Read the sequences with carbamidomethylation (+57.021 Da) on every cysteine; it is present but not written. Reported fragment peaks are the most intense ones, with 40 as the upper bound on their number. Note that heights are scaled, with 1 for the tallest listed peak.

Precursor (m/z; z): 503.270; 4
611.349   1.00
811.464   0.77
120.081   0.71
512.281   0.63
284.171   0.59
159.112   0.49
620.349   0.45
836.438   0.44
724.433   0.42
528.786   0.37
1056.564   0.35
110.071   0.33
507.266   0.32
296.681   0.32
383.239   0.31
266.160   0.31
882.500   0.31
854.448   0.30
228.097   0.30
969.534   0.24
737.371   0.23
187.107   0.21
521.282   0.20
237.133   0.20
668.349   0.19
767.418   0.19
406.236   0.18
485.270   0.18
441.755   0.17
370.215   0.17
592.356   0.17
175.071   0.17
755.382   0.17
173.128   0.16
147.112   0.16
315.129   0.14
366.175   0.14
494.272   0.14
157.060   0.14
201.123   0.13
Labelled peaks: 147.112 is y1 +K; 284.171 is y2 +H; 383.239 is y3 +V; 512.281 is y4 +E; 611.349 is y5 +V; 724.433 is y6 +L; 811.464 is y7 +S; 406.236 is y7++; 882.500 is y8 +A; 441.755 is y8++; 969.534 is y9 +S; 485.270 is y9++; 1056.564 is y10 +S; 528.786 is y10++; 507.266 is b5; 620.349 is b6 +I; 767.418 is b7 +F; 854.448 is b8 +S; 266.160 is y2-H2O; 494.272 is y4-H2O; 836.438 is b8-H2O; 592.356 is a6; 157.060 is internal SS-H2O; 159.112 is internal SV-CO; 173.128 is internal SL-CO; 175.071 is internal SS; 187.107 is internal SV; 201.123 is internal SL; 237.133 is internal VH; 366.175 is internal EVH; 110.071 is H immonium; 120.081 is F immonium
Suggested sequence: VNVHGIFSVSSASLVEVHK at M+1 (high, 90%)
PTMs: none
Monoisotopic mass: 2008.0742 Da
Matched intensity: 86%
Backbone bonds with an ion: 14 of 18
Measured neutral mass: 2009.051 Da (M+1 peak)
Stretches of unproven order: V1-G5

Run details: Biological source: Homo sapiens. The proteins had been digested by trypsin. Peptide fragmentation: HCD.